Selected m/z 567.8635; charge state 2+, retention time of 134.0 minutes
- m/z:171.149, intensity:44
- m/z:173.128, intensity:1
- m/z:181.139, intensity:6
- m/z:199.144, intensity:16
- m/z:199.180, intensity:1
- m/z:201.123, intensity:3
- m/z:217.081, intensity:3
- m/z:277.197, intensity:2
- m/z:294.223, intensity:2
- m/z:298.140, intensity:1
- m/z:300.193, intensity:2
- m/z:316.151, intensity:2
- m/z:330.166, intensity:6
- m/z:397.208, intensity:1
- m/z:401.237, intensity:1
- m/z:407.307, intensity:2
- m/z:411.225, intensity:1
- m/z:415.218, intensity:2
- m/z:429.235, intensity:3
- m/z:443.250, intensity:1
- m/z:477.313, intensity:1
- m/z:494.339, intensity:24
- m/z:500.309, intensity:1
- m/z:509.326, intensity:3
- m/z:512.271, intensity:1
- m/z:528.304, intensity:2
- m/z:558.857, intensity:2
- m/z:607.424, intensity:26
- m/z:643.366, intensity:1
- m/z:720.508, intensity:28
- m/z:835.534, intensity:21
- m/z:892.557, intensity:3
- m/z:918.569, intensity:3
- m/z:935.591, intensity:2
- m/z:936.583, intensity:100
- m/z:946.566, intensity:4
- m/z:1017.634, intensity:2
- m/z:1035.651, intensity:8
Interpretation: VVTDLISLIR(+6) - near certain, 99%
Modified residues: a heavy SILAC label on R10
Chemical formula: C45[13C]6H93N13O15
Monoisotopic mass: 1133.7115 Da
Precursor mass error: +0.8 ppm
Protein match: Coilin (COIL, P38432)
Protein's organism: Homo sapiens
Assignments: a_2+ at 171.149 | internal-VT-CO at 173.128 | y_1+ at 181.139 | b_2+ at 199.144 | internal-VT at 201.123 | internal-TD at 217.081 | y_2-NH3+ at 277.197 | y_2+ at 294.223 | internal-VTD-H2O at 298.140 | b_3+ at 300.193 | internal-VTD at 316.151 | internal-TDL at 330.166 | b_4-H2O+ at 397.208 | y_3+ at 407.307 | b_4+ at 415.218 | internal-VTDL at 429.235 | internal-TDLI at 443.250 | y_4-NH3+ at 477.313 | y_4+ at 494.339 | a_5+ at 500.309 | y_9-H2O++ at 509.326 | b_5+ at 528.304 | precursor-H2O++ at 558.857 | y_5+ at 607.424 | y_6+ at 720.508 | y_7+ at 835.534 | y_8-H2O+ at 918.569 | y_8+ at 936.583 | y_9-H2O+ at 1017.634 | y_9+ at 1035.651

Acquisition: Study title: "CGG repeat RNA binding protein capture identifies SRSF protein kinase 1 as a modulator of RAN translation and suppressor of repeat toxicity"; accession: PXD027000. Source species: Homo sapiens. Proteolysis was carried out with trypsin. Tandem mass spectra were obtained on Orbitrap Fusion by means of HCD fragmentation.